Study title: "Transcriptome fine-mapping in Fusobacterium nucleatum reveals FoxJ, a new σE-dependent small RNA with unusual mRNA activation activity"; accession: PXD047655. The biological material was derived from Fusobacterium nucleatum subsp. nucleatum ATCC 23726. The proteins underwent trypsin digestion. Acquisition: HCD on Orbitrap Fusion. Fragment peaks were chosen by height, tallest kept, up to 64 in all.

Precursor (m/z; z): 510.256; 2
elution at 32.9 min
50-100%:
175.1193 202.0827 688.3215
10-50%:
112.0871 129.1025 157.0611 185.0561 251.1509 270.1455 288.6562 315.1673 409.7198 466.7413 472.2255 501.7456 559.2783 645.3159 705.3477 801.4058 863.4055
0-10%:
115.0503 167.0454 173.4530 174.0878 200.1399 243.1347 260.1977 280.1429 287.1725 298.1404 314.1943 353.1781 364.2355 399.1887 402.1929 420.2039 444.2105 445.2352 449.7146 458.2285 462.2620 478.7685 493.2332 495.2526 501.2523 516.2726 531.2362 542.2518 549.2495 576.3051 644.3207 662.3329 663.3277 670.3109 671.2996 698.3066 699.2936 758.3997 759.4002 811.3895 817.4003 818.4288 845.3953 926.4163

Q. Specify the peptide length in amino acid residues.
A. 8 residues long.

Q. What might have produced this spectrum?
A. SNIENMRR - very high

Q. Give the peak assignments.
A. 112.09 is imm. R-NH3; 174.09 is a2; 175.12 is y1; 185.06 is b2-NH3; 202.08 is b2; 243.13 is internal-IE; 280.14 is y4-NH3^2+; 287.17 is a3; 288.66 is y4^2+; 298.14 is b3-NH3; 314.19 is y2-NH3; 315.17 is b3; 353.18 is y5^2+; 402.19 is internal-NMR; 409.72 is y6^2+; 444.21 is b4; 445.24 is y3-NH3; 458.23 is y7-NH3^2+; 462.26 is y3; 466.74 is y7^2+; 501.25 is parent-H2O^2+; 501.75 is parent-NH3^2+; 531.24 is internal-ENMR; 559.28 is y4-NH3; 576.31 is y4; 688.32 is y5-NH3; 705.35 is y5; 801.41 is y6-NH3; 817.40 is a7; 818.43 is y6; 845.40 is b7

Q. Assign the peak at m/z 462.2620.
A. That's y3 at m/z 462.2620, in other words the last 3 residues (MRR), charge 1+.

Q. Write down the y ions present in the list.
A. y1, y3, y4, y5, y6 and y7.